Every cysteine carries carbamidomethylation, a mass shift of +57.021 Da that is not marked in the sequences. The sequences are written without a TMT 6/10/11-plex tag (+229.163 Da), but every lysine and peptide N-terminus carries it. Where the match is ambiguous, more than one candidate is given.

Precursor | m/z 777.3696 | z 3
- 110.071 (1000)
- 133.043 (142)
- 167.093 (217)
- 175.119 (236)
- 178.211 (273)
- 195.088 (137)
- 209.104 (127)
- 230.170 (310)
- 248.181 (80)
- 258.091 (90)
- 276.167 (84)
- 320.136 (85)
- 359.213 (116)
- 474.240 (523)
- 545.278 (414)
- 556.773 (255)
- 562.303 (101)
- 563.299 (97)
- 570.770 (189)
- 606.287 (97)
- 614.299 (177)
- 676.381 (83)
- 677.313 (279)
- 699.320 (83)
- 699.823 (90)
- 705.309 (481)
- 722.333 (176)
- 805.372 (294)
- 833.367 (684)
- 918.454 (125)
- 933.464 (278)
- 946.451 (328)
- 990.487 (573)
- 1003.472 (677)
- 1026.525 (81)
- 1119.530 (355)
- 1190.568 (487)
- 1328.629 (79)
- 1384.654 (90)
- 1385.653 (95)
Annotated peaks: imm. H 110.071, imm. C(cam) 133.043, GH-CO internal 167.093, y1+ 175.119, GH internal 195.088, HA internal 209.104, tag ion 230.170, PC internal 258.091, y2+ 276.167, b1+ 359.213, b2+ 474.240, b3+ 545.278, y5+ 563.299, b8++ 570.770, b9++ 606.287, y6+ 676.381, a4+ 677.313, b11++ 699.320, b11++ isotope 699.823, b4+ 705.309, a5+ 805.372, b5+ 833.367, a6+ 918.454, y8+ 933.464, b6+ 946.451, y9+ 990.487, b7+ 1003.472, y10+ 1119.530, y11+ 1190.568, y13+ 1384.654, y13+ isotope 1385.653
Suggested sequence: EDACQLGHAEGPCLGMVTR
Match probability: 99%
Modifications: only the fixed ones; Theoretical neutral mass: 2329.0816 Da; Mass error: +2.3 ppm; Share of listed intensity explained: 87%; Bond coverage: 15 of 18; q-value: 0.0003; From protein: Protein AMBP (AMBP, E1CJT2); Residues: 228-246; Protein's organism: Felis catus; Neutral mass: 2329.087 Da

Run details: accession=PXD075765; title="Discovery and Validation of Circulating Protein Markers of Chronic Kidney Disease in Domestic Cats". The origin of the sample is Felis catus. Cleavage enzyme: trypsin. Which instrument? Orbitrap Fusion Lumos.